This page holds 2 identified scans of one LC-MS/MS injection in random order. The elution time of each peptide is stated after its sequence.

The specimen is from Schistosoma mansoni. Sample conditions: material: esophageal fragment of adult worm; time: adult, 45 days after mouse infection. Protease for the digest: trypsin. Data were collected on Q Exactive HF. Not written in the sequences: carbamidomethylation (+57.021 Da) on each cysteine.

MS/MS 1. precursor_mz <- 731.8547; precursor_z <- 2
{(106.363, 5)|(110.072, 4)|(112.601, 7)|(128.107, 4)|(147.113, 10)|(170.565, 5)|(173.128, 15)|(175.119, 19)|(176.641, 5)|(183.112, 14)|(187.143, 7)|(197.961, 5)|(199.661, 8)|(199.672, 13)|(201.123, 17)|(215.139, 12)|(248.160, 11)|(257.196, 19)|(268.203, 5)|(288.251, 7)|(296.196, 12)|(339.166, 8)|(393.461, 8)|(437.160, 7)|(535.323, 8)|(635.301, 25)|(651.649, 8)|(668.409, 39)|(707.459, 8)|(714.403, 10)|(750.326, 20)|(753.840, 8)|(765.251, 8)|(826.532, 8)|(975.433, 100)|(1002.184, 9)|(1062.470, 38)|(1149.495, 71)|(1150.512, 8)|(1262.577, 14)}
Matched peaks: 147.11: y1 +K | 248.16: y2 +T | 635.30: y6 | 750.33: y7 +N(deam) | 975.43: y9 +PQ | 1062.47: y10 +S | 1149.50: y11 +S | 1262.58: y12 +I | 201.12: b2 +VT | 183.11: b2-H2O | 296.20: b3-H2O | 173.13: a2 | 187.14: internal-TI-CO | 215.14: internal-TI
Likeliest peptide: VTISSPQN(deam)GSNETK
Match confidence: secure, 98%
Elution time: 27.3 minutes

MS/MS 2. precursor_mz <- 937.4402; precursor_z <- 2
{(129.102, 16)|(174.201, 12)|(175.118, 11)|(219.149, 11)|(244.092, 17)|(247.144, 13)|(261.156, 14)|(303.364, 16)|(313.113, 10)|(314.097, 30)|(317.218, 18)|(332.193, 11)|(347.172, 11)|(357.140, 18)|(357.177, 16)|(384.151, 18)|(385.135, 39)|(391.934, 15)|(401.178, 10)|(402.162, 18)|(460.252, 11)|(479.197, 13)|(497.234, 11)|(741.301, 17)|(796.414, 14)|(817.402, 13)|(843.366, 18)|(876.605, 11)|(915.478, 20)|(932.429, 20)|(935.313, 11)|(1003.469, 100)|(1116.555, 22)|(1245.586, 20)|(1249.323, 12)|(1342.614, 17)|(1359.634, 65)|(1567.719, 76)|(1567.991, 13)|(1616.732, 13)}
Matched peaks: 261.16: y2 +NK | 332.19: y3 +A | 460.25: y4 +Q | 817.40: y7 +Q(deam)LD | 932.43: y8 +D | 1003.47: y9 +A | 1116.56: y10 +L | 1245.59: y11 +E | 1359.63: y12 +N | 402.16: b4 | 129.10: y1-H2O | 1342.61: y12-NH3 | 313.11: b3-H2O | 314.10: b3-NH3 | 384.15: b4-H2O | 385.14: b4-NH3 | 497.23: b5-H2O | 741.30: b7-NH3 | 244.09: internal-NE | 357.18: internal-INE
Likeliest peptide: QSDAINELADQ(deam)LDQANK
Match confidence: probable, 95%
Elution time: 65.2 minutes